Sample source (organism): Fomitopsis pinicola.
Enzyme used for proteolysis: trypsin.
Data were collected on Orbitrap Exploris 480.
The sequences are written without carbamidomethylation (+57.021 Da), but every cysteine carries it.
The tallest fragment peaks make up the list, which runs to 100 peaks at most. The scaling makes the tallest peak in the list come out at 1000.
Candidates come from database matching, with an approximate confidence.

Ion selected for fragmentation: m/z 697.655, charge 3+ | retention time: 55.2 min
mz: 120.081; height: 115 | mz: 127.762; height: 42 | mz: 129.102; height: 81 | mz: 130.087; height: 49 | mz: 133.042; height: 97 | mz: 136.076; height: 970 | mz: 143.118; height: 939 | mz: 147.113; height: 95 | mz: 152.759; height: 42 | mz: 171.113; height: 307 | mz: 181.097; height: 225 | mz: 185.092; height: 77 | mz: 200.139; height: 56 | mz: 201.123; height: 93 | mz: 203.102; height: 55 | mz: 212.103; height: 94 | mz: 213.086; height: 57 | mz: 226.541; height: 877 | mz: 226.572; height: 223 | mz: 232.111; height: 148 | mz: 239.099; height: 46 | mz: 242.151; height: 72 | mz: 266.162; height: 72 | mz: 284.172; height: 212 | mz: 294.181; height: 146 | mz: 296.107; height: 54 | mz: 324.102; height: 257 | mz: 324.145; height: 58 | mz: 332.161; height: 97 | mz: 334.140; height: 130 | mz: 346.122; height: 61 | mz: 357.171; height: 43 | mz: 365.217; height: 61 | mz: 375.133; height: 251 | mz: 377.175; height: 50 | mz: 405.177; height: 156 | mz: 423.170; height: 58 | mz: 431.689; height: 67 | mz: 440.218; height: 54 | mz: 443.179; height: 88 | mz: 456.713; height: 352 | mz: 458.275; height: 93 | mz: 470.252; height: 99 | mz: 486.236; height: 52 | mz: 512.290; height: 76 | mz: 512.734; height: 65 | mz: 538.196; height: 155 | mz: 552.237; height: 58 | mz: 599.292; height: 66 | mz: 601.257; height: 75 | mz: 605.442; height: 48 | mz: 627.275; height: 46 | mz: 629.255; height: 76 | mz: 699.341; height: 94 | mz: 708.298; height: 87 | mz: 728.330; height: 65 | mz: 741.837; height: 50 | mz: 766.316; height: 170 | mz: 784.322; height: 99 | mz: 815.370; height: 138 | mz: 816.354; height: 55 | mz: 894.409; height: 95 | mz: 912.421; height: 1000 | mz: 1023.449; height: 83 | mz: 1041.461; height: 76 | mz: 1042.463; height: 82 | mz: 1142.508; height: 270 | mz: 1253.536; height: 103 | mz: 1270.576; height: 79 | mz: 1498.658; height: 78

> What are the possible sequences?
AVYCVDLQTEPSEEWHK
ID confidence: near certain, 99%

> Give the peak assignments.
| m/z | ion |
|---|---|
| 129.102 | y1-H2O |
| 130.087 | y1-NH3 |
| 133.042 | immonium C(cam) |
| 136.076 | immonium Y |
| 143.118 | a2 |
| 147.113 | y1 |
| 171.113 | b2 |
| 185.092 | int(PS) |
| 242.151 | int(LQ) |
| 266.162 | y2-H2O |
| 284.172 | y2 |
| 296.107 | int(YC-CO) |
| 324.102 | int(YC) |
| 324.145 | int(WH) |
| 346.122 | int(SEE) |
| 375.133 | int(CVD) |
| 423.170 | int(VYC) |
| 443.179 | int(EPSE) |
| 456.713 | y7++ |
| 470.252 | y3 |
| 538.196 | int(YCVD) |
| 599.292 | y4 |
| 627.275 | y10-NH3++ |
| 629.255 | int(PSEEW) |
| 708.298 | b6 |
| 728.330 | y5 |
| 766.316 | int(PSEEWH) |
| 815.370 | y6 |
| 894.409 | y7-H2O |
| 912.421 | y7 |
| 1023.449 | y8-H2O |
| 1041.461 | y8 |
| 1042.463 | y8 isotope |
| 1142.508 | y9 |
| 1253.536 | y10-NH3 |
| 1270.576 | y10 |